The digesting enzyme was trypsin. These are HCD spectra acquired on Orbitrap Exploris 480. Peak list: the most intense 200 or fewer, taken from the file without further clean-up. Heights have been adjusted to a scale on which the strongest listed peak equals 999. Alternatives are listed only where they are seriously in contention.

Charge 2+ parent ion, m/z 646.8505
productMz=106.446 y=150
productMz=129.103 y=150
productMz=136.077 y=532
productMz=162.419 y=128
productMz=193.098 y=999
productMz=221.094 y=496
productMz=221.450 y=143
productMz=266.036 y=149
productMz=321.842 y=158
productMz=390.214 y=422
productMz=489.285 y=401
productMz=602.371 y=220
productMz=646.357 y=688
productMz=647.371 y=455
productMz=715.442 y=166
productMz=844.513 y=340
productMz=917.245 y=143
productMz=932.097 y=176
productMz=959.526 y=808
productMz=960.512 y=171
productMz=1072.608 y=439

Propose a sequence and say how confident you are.
GYLDELLVGWK
Match probability: 0.99
Runners-up: none found

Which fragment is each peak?
129.103	y1-H2O
136.077	Imm-Y
193.098	a2
221.094	b2
390.214	y3
489.285	y4
602.371	y5
959.526	y8
960.512	b9
1072.608	y9

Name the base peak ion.
The signal at m/z 193.098 is annotated a2: the first 2 residues (GY), charge 1+, minus CO.

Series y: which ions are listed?
y3, y4, y5, y8 and y9.

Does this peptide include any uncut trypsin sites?
No site was missed.

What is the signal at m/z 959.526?
The m/z 959.526 peak is y8, meaning the last 8 residues (DELLVGWK), charge 1+.